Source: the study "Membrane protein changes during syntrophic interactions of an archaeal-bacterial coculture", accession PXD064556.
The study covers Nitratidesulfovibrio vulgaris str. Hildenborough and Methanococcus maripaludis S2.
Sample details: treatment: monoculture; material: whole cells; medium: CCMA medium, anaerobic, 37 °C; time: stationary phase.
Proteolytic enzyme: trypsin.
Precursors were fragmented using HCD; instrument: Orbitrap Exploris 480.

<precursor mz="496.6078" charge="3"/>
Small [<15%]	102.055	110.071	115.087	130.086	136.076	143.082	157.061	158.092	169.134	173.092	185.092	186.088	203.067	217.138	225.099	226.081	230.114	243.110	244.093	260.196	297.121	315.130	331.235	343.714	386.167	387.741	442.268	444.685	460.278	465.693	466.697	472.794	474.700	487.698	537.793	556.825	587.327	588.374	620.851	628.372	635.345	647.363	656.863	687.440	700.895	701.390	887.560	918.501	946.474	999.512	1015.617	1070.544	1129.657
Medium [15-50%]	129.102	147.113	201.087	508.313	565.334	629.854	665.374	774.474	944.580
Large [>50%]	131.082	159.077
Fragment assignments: 147.113 [y_1] | 260.196 [y_2] | 331.235 [y_3] | 460.278 [y_4] | 588.374 [y_5] | 687.440 [y_6] | 774.474 [y_7] | 387.741 [y_7^2] | 887.560 [y_8] | 944.580 [y_9] | 472.794 [y_9^2] | 1015.617 [y_10] | 508.313 [y_10^2] | 1129.657 [y_11] | 565.334 [y_11^2] | 629.854 [y_12^2] | 665.374 [y_13^2] | 700.895 [y_14^2] | 159.077 [b_2] | 230.114 [b_3] | 129.102 [y_1-18] | 130.086 [y_1-17] | 442.268 [y_4-18] | 556.825 [y_11-17^2] | 620.851 [y_12-18^2] | 656.863 [y_13-17^2] | 131.082 [a_2] | 115.087 [int AA-28] | 143.082 [int AA] | 158.092 [int NA-28] | 173.092 [int AE-28] | 186.088 [int NA] | 201.087 [int AE] | 226.081 [int EN-18] | 243.110 [int NAG] | 244.093 [int EN] | 297.121 [int AEN-18] | 315.130 [int AEN] | 386.167 [int AAEN] | 102.055 [immonium E] | 701.390 [y_14^2 M+1]
Candidate sequences:
#1 SAAENAGLSVKEALK	firm, 99%
Modified residues: none | Formula: C63H110N18O23 | Precursor error: +1.6 ppm | Explained intensity: 85% | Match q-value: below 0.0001 | Protein: 5-amino-6-(D-ribitylamino)uracil--L-tyrosine 4-hydroxyphenyl transferase 1 (cofH1, Q6M161) | Observed mass: 1486.802 Da